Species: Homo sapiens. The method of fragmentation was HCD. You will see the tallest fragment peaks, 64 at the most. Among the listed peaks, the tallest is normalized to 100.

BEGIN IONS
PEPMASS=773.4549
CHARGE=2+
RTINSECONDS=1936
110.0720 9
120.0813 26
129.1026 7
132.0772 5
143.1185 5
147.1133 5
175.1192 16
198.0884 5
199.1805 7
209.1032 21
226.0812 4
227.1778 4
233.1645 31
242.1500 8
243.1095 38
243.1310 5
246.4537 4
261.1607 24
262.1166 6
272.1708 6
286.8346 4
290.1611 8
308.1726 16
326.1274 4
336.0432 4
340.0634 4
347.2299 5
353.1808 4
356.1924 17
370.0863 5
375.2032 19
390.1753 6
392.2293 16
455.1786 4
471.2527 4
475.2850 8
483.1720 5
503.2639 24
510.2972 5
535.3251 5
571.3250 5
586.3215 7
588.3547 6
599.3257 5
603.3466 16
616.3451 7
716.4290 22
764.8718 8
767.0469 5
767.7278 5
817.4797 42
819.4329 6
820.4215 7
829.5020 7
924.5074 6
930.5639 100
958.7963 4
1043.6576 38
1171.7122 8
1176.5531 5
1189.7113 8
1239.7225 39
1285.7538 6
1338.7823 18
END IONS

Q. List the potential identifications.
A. LFNQILTLQQSIK, high

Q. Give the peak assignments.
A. imm(F) at 120.0813, y1-H2O at 129.1026, y1 at 147.1133, internal-IL-CO at 199.1805, internal-IL at 227.1778, a2 at 233.1645, internal-QI at 242.1500, internal-NQ at 243.1095, b2 at 261.1607, y3 at 347.2299, internal-NQI at 356.1924, b3 at 375.2032, internal-FNQ at 390.1753, y4 at 475.2850, b4 at 503.2639, y5-NH3 at 586.3215, a5 at 588.3547, b5-NH3 at 599.3257, y5 at 603.3466, b5 at 616.3451, y6 at 716.4290, y7 at 817.4797, y8 at 930.5639, y9 at 1043.6576, y10 at 1171.7122, y11 at 1285.7538